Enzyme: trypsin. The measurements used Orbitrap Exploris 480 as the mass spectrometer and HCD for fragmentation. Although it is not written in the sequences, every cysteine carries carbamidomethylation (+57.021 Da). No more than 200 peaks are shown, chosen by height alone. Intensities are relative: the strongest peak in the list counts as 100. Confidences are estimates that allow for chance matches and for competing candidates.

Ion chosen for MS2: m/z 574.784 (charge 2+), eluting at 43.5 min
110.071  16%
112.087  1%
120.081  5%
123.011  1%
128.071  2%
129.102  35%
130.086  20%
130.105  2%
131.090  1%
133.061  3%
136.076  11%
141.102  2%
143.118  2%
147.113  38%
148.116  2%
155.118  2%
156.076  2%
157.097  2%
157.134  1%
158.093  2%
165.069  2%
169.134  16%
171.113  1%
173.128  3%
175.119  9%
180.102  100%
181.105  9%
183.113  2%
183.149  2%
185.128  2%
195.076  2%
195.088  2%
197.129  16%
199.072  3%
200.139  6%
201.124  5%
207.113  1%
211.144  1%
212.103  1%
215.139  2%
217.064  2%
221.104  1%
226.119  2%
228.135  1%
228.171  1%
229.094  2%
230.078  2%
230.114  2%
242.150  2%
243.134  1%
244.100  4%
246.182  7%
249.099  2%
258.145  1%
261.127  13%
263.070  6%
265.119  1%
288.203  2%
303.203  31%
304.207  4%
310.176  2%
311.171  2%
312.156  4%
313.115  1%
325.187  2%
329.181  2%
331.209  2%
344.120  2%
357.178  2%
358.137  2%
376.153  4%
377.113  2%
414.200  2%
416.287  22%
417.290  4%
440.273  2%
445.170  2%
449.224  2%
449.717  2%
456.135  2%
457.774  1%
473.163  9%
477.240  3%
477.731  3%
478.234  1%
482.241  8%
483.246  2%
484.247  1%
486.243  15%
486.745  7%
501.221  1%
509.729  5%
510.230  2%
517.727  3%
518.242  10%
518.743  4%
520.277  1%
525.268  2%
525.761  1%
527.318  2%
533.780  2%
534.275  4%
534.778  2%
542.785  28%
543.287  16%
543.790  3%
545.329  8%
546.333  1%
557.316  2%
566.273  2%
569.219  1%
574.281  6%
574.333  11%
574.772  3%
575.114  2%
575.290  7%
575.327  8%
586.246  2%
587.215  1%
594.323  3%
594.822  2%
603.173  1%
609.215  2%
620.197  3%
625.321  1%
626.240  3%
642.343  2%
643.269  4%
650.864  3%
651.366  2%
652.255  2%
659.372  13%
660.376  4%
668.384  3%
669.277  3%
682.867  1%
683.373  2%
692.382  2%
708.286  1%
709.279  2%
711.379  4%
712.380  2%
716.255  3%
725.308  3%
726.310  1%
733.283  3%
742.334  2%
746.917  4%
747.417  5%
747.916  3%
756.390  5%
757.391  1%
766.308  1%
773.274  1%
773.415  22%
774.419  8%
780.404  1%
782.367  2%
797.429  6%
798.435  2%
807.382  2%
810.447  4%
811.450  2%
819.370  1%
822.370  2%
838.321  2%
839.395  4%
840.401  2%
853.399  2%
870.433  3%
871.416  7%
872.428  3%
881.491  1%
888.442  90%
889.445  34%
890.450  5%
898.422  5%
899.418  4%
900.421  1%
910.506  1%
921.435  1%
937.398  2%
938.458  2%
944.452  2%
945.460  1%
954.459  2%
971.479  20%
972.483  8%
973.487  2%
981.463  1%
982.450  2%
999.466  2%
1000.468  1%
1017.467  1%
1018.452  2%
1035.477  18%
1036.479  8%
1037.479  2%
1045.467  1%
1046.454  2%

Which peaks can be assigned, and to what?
{"147.113": "y1", "246.182": "y2", "303.203": "y3", "416.287": "y4", "545.329": "y5", "659.372": "y6", "773.415": "y7", "888.442": "y8", "1035.477": "y9", "518.242": "y9(2+)", "261.127": "b2", "376.153": "b3", "733.283": "b6", "129.102": "y1-H2O", "130.086": "y1-NH3", "228.171": "y2-H2O", "527.318": "y5-H2O", "642.343": "y6-NH3", "756.390": "y7-NH3", "870.433": "y8-H2O", "871.416": "y8-NH3", "971.479": "y9-CH4SO", "1017.467": "y9-H2O", "1018.452": "y9-NH3", "486.243": "y9-CH4SO(2+)", "509.729": "y9-NH3(2+)", "197.129": "b2-CH4SO", "312.156": "b3-CH4SO", "587.215": "b5-NH3", "716.255": "b6-NH3", "782.367": "b7-CH4SO", "839.395": "b8-CH4SO", "938.458": "b9-CH4SO", "542.785": "parent-CH4SO(2+)", "566.273": "parent-NH3(2+)", "143.118": "int. LG-CO", "157.097": "int. GV", "171.113": "int. LG", "215.139": "int. EL-CO", "229.094": "int. NN", "230.078": "int. DN", "243.134": "int. EL", "263.070": "int. M[+15.9949]D", "344.120": "int. DNN", "357.178": "int. NEL", "358.137": "int. NNE", "377.113": "int. M[+15.9949]DN", "414.200": "int. NELG", "473.163": "int. DNNE", "130.105": "y1-H2O 13C", "131.090": "y1-NH3 13C", "148.116": "y1 13C", "304.207": "y3 13C", "417.290": "y4 13C", "486.745": "y9-CH4SO(2+) 13C", "510.230": "y9-NH3(2+) 13C", "518.743": "y9(2+) 13C", "543.287": "parent-CH4SO(2+) 13C", "543.790": "parent-CH4SO(2+) 13C2", "546.333": "y5 13C", "660.376": "y6 13C", "757.391": "y7-NH3 13C", "774.419": "y7 13C", "840.401": "b8-CH4SO 13C", "872.428": "y8-NH3 13C", "889.445": "y8 13C", "890.450": "y8 13C2", "972.483": "y9-CH4SO 13C", "973.487": "y9-CH4SO 13C2", "1036.479": "y9 13C", "1037.479": "y9 13C2"}

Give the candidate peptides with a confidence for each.
LM[+15.9949]DNNELGVK (confidence 99%)

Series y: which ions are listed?
y1, y2, y3, y4, y5, y6, y7, y8 and y9.

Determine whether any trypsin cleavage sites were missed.
No site was missed.

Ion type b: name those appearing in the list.
b2, b3 and b6.

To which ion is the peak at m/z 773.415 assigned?
Identity of m/z 773.415: y7 - the last 7 residues (NNELGVK), charge 1+.